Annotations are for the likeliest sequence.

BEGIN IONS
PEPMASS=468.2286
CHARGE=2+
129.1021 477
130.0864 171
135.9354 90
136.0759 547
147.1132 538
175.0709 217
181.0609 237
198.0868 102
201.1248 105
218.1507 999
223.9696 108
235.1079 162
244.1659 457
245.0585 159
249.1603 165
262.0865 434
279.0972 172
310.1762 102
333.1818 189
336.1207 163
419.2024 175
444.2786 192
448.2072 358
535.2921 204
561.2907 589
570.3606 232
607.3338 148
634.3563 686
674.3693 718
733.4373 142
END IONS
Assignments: y1-H2O = 129.1021, y1-NH3 = 130.0864, y1 = 147.1132, b2-CH4SO = 198.0868, y2-NH3 = 201.1248, y2 = 218.1507, b2-NH3 = 245.0585, b2 = 262.0865, y3 = 333.1818, y4 = 448.2072, y5 = 561.2907, y6 = 674.3693
Candidates:
  NM(ox)LLDDAK, probability 99%
PTMs: oxidation on M2; Calculated monoisotopic mass: 934.4430 Da; Mass error: -0.4 ppm; Bonds covered: 6 of 7; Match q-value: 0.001; Protein: Uncharacterized protein C7orf50 homolog (LOC113496818, A0A7E5VUF9); Position in protein: 177-184; Taxon: Trichoplusia ni

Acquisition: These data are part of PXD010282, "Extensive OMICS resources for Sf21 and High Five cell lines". Organisms in this study: Spodoptera frugiperda and Trichoplusia ni. Recorded for this sample: strain: High Five; material: cells; extract: tryptic peptides, high pH reversed-phase prefractionated; method: MaxQuant Andromeda peak list, HCD FTMS. Proteins were digested with trypsin. Fragment m/z values are singly charged equivalents where a charge could be assigned, and as recorded otherwise.